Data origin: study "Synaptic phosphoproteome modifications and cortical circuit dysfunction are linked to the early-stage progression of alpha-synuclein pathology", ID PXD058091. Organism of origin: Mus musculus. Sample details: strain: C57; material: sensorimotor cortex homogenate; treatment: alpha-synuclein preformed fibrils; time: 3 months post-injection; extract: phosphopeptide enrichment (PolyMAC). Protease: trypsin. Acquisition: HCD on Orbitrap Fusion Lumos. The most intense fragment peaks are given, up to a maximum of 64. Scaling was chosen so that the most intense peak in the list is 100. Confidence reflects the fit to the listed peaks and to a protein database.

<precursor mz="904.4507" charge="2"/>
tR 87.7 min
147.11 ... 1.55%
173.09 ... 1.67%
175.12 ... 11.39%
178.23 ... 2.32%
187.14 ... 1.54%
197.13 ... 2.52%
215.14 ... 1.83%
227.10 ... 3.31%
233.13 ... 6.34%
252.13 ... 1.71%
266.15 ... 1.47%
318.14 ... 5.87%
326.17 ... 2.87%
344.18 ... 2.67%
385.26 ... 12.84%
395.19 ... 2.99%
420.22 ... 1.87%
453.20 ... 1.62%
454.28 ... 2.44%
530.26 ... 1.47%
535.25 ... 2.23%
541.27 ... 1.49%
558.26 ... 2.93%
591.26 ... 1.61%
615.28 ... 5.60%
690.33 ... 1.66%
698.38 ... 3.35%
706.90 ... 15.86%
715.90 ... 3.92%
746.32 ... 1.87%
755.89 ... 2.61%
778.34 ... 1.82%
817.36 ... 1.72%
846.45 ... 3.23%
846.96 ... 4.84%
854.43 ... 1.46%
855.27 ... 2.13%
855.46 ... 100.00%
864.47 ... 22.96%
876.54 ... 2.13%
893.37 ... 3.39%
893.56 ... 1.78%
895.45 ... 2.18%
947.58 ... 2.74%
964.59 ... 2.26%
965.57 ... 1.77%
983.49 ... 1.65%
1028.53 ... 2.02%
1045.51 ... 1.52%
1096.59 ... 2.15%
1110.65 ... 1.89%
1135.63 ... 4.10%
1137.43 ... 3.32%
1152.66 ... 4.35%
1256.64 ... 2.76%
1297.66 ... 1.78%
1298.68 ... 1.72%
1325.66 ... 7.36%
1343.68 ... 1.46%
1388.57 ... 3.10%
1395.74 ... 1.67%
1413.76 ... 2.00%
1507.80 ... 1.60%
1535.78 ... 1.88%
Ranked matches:
- (-17.03)-QSVPYGMAAVIRS(+79.97)PLR (confidence 99%)
Mods: cyclisation to pyroglutamate on the N-terminus and phosphorylation on S13; Explained intensity: 62%; Bonds covered: 9 of 15; Species: Mus musculus; Measured neutral mass: 1806.887 Da
Interpreted peaks:
- 855.46: precursor-98^2
- 706.90: y13-98^2
- 385.26: y3
- 175.12: y1
- 1325.66: b13-98
- 318.14: int. PYG
- 615.28: b6
- 1152.66: y11-98
- 395.19: b4
- 558.26: b5
- 1256.64: b12
- 755.89: y13^2
- 197.13: int. VP
- 454.28: y4-98
- 964.59: y9-98
- 895.45: precursor-18^2
- 1535.78: b15-98
- 746.32: b7
- 893.56: y8-98
- 817.36: b8
- 591.26: int. PYGMAA
- 530.26: a5